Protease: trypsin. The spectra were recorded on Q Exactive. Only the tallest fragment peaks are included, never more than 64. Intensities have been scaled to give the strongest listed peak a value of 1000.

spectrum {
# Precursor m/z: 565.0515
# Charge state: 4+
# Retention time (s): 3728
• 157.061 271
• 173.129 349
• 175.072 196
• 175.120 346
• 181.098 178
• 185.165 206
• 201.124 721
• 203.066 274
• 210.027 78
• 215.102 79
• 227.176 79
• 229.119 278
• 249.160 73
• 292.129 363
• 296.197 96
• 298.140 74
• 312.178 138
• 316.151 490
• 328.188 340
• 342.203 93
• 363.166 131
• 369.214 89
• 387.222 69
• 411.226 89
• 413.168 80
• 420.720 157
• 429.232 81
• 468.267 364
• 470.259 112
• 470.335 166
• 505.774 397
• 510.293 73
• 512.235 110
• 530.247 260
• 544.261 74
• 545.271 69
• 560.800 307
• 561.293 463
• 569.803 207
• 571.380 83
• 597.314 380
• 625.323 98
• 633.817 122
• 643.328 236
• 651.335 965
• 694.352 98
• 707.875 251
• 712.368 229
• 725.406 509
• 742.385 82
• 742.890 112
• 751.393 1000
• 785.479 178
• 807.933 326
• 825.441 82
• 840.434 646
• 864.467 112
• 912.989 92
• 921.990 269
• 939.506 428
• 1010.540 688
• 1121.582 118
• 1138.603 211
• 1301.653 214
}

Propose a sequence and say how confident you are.
SDLVDLLSLYQAVDKEGVHR, 0.99

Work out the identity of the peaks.
y1: 175.120
y2: 312.178
y4: 468.267
y5: 597.314
y6: 725.406
y7: 840.434
y7^2+: 420.720
y8: 939.506
y8^2+: 470.259
y9: 1010.540
y9^2+: 505.774
y10: 1138.603
y10^2+: 569.803
y11: 1301.653
y11^2+: 651.335
y12^2+: 707.875
y13^2+: 751.393
y14^2+: 807.933
y16^2+: 921.990
b2: 203.066
b3: 316.151
b5: 530.247
b6: 643.328
y10-NH3^2+: 561.293
y13-H2O^2+: 742.385
y16-H2O^2+: 912.989
b3-H2O: 298.140
b5-H2O: 512.235
b6-H2O: 625.323
b8-H2O: 825.441
a2: 175.072
parent-NH3^4+: 560.800
int LS-CO: 173.129
int LS: 201.124
int VD: 215.102
int LL: 227.176
int DL: 229.119
int YQ: 292.129
int DLV: 328.188
int DLL: 342.203
int YQA: 363.166
int DLLS: 429.232
y13-H2O^2+ isotope: 742.890

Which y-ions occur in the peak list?
y1, y2, y4, y5, y6, y7, y8, y9, y10, y11, y12, y13, y14 and y16.

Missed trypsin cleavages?
Missed cleavages: 1; C-terminal to K15.

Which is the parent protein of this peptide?
homocitrate synthase (FUG_LOCUS133263, A0A4E9DSD2, Gibberella zeae), residues 316 to 335.